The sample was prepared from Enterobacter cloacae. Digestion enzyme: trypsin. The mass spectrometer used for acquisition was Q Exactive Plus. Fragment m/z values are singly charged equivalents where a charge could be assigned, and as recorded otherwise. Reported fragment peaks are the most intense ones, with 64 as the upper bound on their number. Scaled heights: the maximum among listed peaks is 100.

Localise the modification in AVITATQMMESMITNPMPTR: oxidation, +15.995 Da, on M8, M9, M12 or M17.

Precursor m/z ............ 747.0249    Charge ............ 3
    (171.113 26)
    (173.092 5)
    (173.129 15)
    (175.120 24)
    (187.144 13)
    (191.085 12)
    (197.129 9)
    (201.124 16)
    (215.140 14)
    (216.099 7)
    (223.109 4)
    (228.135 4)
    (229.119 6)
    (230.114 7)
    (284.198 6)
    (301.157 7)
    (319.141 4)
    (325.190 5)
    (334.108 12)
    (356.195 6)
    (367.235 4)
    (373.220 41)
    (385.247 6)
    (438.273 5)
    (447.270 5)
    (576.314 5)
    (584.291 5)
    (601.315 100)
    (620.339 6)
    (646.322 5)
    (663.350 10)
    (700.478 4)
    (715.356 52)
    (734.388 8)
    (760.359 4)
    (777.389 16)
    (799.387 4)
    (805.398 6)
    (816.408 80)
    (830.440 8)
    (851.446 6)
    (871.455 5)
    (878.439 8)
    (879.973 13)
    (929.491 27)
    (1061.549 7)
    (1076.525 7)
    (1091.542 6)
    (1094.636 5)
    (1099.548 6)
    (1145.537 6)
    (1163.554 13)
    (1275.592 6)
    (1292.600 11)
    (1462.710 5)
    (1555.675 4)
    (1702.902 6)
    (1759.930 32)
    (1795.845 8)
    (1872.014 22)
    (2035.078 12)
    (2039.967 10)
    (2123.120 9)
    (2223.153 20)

The modified site is M12, giving AVITATQMMESM[+15.9949]ITNPMPTR. The modification must be on M12, not on M9, to fit b10 at 1076.525, b11 at 1163.554 and y11 at 1292.600. The evidence from b10 at 1076.525, b11 at 1163.554 and y11 at 1292.600 fits M12 and not M8. A fit to y5 at 601.315, y6 at 715.356 and y7 at 816.408 is obtained with M12 and not with M17.

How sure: confident
Annotation:
* 171.11 = b2
* 173.09 = internal-TA
* 175.12 = y1
* 187.14 = internal-IT-CO
* 197.13 = internal-IT-H2O
* 215.14 = internal-IT
* 216.10 = internal-TN
* 230.11 = internal-TQ
* 284.20 = b3
* 301.16 = y5++
* 356.20 = y3-NH3
* 367.24 = b4-H2O
* 373.22 = y3
* 385.25 = b4
* 438.27 = b5-H2O
* 584.29 = y5-NH3
* 601.32 = y5
* 715.36 = y6
* 816.41 = y7
* 929.49 = y8
* 1076.53 = b10
* 1145.54 = b11-H2O
* 1163.55 = b11
* 1292.60 = y11